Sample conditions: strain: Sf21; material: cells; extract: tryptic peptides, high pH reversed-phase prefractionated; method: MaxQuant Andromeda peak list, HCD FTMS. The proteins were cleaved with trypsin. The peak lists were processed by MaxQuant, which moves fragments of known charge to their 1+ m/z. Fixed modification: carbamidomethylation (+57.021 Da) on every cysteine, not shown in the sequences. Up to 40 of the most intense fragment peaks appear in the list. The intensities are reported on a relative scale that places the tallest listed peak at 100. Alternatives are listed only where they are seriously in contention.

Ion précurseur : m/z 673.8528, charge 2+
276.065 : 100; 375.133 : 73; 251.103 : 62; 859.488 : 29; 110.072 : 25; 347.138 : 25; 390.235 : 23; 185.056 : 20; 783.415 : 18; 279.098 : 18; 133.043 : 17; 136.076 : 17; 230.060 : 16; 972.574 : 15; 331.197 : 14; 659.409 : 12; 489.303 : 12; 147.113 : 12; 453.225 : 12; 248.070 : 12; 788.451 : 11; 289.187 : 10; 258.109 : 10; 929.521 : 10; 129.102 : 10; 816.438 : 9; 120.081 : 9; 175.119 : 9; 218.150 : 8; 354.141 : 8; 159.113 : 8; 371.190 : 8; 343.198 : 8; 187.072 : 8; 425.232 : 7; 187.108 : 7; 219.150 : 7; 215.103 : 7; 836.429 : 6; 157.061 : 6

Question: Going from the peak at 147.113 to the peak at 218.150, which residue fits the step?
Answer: The two peaks differ by 71.037; this matches alanine (A), residue mass 71.037.

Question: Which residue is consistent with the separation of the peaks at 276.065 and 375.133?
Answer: Here the gap is 99.068, a match for valine (V) with its residue mass of 99.068.

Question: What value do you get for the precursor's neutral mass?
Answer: Taking the proton mass 1.00728 off the m/z and then multiplying by 2 gives 1345.691 Da.

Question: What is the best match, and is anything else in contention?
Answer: CDVIAEGIVTAAK
How sure: 99%

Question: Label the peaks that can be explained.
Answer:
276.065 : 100 b(2); 375.133 : 73 b(3); 251.103 : 62 unassigned; 859.488 : 29 y(9); 110.072 : 25 unassigned; 347.138 : 25 a(3); 390.235 : 23 y(4); 185.056 : 20 unassigned; 783.415 : 18 unassigned; 279.098 : 18 unassigned; 133.043 : 17 a(1); 136.076 : 17 unassigned; 230.060 : 16 unassigned; 972.574 : 15 y(10); 331.197 : 14 unassigned; 659.409 : 12 y(7); 489.303 : 12 y(5); 147.113 : 12 y(1); 453.225 : 12 unassigned; 248.070 : 12 a(2); 788.451 : 11 y(8); 289.187 : 10 y(3); 258.109 : 10 int(AEG); 929.521 : 10 unassigned; 129.102 : 10 y(1)-H2O; 816.438 : 9 unassigned; 120.081 : 9 unassigned; 175.119 : 9 unassigned; 218.150 : 8 y(2); 354.141 : 8 unassigned; 159.113 : 8 unassigned; 371.190 : 8 int(IAEG); 343.198 : 8 int(VTAA); 187.072 : 8 int(EG); 425.232 : 7 unassigned; 187.108 : 7 int(DV-CO); 219.150 : 7 unassigned; 215.103 : 7 int(DV); 836.429 : 6 unassigned; 157.061 : 6 unassigned

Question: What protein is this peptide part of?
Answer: Succinate--CoA ligase [ADP-forming] subunit beta, mitochondrial (SFRICE_002783, A0A2H1WGI7, Spodoptera frugiperda), residues 368 to 380 (shared; other genes: 1).

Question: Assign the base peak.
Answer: At m/z 276.065 the ion is b(2), which denotes the first 2 residues (CD), charge 1+.

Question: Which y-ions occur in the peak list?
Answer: y1, y2, y3, y4, y5, y7, y8, y9 and y10.